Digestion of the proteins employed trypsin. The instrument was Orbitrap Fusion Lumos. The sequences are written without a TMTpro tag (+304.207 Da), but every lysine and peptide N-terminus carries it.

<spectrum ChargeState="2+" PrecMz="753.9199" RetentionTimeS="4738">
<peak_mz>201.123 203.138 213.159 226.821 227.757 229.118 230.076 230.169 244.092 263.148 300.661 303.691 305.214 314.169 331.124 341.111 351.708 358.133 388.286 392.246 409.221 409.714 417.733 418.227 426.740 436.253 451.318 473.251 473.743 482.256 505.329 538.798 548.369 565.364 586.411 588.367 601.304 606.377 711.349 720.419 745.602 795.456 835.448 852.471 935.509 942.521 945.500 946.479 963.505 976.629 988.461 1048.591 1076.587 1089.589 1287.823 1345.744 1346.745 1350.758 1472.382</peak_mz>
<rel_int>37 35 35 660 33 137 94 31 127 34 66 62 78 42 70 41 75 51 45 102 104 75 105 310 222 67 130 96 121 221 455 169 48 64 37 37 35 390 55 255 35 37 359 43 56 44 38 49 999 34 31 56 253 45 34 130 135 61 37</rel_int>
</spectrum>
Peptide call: SLTNDQIVEAL (very strong)
Modified residues: only the fixed ones
Mass error: -0.6 ppm
Bond coverage: 8 of 10
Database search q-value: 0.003
Source protein: Large ribosomal subunit protein bL12 (rplL, Q6MJ06)
Termini: one end was not made by the enzyme
Residues the ladder does not order: V8-E9, A10-L11
Interpreted peaks:
* 201.123 = internal-VE-CO
* 203.138 = y2
* 213.159 = internal-IV
* 229.118 = internal-VE
* 230.076 = internal-ND
* 244.092 = internal-DQ
* 305.214 = intact tag
* 314.169 = y3-H2O
* 331.124 = internal-TND
* 358.133 = internal-NDQ
* 392.246 = b1
* 505.329 = b2
* 588.367 = b3-H2O
* 606.377 = b3
* 720.419 = b4
* 835.448 = b5
* 935.509 = a6
* 945.500 = b6-H2O
* 946.479 = b6-NH3
* 963.505 = b6
* 1048.591 = a7
* 1076.587 = b7